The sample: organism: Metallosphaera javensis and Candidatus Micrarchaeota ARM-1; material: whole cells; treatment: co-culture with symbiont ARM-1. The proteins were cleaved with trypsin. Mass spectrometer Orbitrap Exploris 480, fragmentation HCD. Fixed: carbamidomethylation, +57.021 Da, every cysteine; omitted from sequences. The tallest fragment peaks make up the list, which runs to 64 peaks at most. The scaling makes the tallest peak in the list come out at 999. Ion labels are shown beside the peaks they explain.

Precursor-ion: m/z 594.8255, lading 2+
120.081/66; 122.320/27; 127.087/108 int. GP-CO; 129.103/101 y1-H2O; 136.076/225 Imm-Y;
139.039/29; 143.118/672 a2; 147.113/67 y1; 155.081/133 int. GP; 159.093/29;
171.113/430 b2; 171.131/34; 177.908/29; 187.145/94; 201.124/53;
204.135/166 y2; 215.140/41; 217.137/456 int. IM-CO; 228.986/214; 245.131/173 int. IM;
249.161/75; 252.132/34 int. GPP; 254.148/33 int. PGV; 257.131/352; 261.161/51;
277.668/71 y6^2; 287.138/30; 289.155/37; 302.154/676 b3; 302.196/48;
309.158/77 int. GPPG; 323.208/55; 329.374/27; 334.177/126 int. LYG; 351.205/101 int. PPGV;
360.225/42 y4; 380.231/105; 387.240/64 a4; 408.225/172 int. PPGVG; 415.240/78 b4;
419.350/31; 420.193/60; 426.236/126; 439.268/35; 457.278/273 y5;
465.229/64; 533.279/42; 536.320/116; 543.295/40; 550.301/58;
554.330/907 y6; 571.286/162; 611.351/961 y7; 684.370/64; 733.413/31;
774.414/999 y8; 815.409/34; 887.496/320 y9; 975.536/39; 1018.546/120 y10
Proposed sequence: GIMLYGPPGVGK, probability 0.99
Precursor error: -0.7 ppm
Bond coverage: 9 of 11
Neutral mass: 1187.636 Da
Order taken from the database: G1-I2, G9-V10